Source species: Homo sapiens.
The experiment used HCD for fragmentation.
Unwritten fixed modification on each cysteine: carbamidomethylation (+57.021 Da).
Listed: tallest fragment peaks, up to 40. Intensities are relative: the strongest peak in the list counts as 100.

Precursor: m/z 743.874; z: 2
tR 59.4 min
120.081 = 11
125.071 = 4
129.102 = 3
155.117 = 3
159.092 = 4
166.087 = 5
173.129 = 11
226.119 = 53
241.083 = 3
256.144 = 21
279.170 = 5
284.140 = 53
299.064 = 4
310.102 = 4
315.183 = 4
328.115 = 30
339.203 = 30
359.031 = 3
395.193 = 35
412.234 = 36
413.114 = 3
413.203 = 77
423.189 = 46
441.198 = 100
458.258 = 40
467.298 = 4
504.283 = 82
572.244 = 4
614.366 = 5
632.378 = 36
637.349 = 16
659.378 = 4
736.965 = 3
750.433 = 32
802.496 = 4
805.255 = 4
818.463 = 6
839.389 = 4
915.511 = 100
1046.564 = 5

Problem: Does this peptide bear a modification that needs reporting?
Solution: Yes. To report: cyclisation to pyroglutamate on the N-terminus.

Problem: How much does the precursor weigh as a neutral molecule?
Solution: The neutral mass is 1485.733 Da, from (m/z − 1.00728) × 2.

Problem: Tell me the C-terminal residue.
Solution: F (phenylalanine).

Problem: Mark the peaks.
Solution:
| m/z | ion |
|---|---|
| 166.09 | y1 +F |
| 279.17 | y2 +L |
| 504.28 | y4 +PQ |
| 632.38 | y5 +K |
| 818.46 | y6 +W |
| 915.51 | y7 +P |
| 458.26 | y7 2+ |
| 241.08 | b2 +[-17.0265]-QE |
| 328.12 | b3 +S |
| 441.20 | b4 +L |
| 572.24 | b5 +M |
| 310.10 | b3-H2O |
| 423.19 | b4-H2O |
| 413.20 | a4 |
| 226.12 | int(PQ) |
| 256.14 | int(PW-CO) |
| 284.14 | int(PW) |
| 315.18 | int(WK) |
| 339.20 | int(PQL) |
| 412.23 | int(PWK) |
| 467.30 | int(KPQL) |
| 637.35 | int(PWKPQ) |
| 750.43 | int(PWKPQL) |
| 120.08 | F immonium |
| 159.09 | W immonium |

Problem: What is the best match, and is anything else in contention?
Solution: [-17.0265]-QESLMPWKPQLF (high)

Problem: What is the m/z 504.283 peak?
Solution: For m/z 504.283, the assignment is y4: the last 4 residues (PQLF), charge 1+.